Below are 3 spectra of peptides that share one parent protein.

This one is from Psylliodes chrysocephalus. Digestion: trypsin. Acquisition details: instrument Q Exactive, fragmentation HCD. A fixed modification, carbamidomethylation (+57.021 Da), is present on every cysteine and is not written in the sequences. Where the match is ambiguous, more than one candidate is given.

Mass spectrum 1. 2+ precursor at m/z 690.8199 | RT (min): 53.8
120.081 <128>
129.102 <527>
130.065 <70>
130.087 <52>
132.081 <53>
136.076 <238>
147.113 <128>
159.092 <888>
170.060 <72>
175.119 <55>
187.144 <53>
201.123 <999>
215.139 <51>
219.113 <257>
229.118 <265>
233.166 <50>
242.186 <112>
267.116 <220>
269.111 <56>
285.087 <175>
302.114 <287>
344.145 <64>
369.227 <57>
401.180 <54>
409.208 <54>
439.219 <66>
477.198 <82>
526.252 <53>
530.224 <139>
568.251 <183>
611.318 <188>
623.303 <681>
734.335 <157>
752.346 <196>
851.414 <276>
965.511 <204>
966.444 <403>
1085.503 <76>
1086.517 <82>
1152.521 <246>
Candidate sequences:
1. DIWDVEPSYEK - near certain, 99%
Peak annotations:
m/z 147.113: y1
m/z 439.219: y3
m/z 526.252: y4
m/z 623.303: y5
m/z 752.346: y6
m/z 851.414: y7
m/z 966.444: y8
m/z 1152.521: y9
m/z 229.118: b2
m/z 530.224: b4
m/z 129.102: y1-H2O
m/z 130.087: y1-NH3
m/z 734.335: y6-H2O
m/z 568.251: y9-NH3^2
m/z 201.123: a2
m/z 302.114: int(WD)
m/z 344.145: int(DVE)
m/z 401.180: int(WDV)
m/z 477.198: int(EPSY)
m/z 136.076: imm Y
m/z 159.092: imm W

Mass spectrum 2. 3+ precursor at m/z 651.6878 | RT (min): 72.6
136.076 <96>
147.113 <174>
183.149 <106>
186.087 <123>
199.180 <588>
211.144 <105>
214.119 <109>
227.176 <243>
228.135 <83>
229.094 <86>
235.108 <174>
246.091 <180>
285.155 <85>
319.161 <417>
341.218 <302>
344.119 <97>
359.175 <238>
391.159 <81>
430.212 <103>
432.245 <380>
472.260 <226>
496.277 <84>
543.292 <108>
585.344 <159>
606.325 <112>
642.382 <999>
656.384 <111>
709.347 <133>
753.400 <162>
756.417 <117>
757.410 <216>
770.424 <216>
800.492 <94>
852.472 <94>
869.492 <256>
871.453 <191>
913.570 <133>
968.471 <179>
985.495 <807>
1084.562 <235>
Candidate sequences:
1. LINMIANVVNNDPIIGDK - near certain, 99%
Peak annotations:
m/z 147.113: y1
m/z 319.161: y3
m/z 432.245: y4
m/z 642.382: y6
m/z 757.410: y7
m/z 871.453: y8
m/z 985.495: y9
m/z 1084.562: y10
m/z 227.176: b2
m/z 341.218: b3
m/z 472.260: b4
m/z 585.344: b5
m/z 656.384: b6
m/z 770.424: b7
m/z 869.492: b8
m/z 968.471: y9-NH3
m/z 753.400: b7-NH3
m/z 852.472: b8-NH3
m/z 199.180: a2
m/z 183.149: int(PI-CO)
m/z 186.087: int(AN)
m/z 211.144: int(PI)
m/z 214.119: int(NV)
m/z 228.135: int(IN)
m/z 229.094: int(NN)
m/z 246.091: int(NM)
m/z 285.155: int(ANV)
m/z 344.119: int(NND)
m/z 359.175: int(INM)
m/z 430.212: int(NMIA)
m/z 496.277: int(PIIGD)

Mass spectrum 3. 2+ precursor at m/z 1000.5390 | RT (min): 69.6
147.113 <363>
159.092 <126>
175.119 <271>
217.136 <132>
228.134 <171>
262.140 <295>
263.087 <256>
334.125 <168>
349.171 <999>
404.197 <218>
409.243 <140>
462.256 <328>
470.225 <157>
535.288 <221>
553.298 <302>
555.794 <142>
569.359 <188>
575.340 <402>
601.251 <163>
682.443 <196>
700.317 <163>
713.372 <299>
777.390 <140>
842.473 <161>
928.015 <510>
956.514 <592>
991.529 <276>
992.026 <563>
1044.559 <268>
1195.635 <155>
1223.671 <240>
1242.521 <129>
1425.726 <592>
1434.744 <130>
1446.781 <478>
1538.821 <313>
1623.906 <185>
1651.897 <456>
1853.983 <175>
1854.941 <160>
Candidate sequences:
1. RWLLLCNPGLSDLISDK - near certain, 99%
Peak annotations:
m/z 147.113: y1
m/z 262.140: y2
m/z 349.171: y3
m/z 462.256: y4
m/z 575.340: y5
m/z 777.390: y7
m/z 1044.559: y10
m/z 569.359: b4
m/z 682.443: b5
m/z 842.473: b6
m/z 956.514: b7
m/z 555.794: b9^2
m/z 1223.671: b10
m/z 1425.726: b12
m/z 713.372: b12^2
m/z 1538.821: b13
m/z 1651.897: b14
m/z 1853.983: b16
m/z 1623.906: a14
m/z 991.529: precursor-H2O^2
m/z 992.026: precursor-NH3^2
m/z 470.225: int(PGLSD)
m/z 159.092: imm W

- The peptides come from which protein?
  Alpha-1,4 glucan phosphorylase (PSYICH_LOCUS817, A0A9P0CIF6).

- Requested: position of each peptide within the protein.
  RWLLLCNPGLSDLISDK (491-507), LINMIANVVNNDPIIGDK (623-640), DIWDVEPSYEK (824-834).

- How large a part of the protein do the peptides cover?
  Coverage 5% (46/847 residues).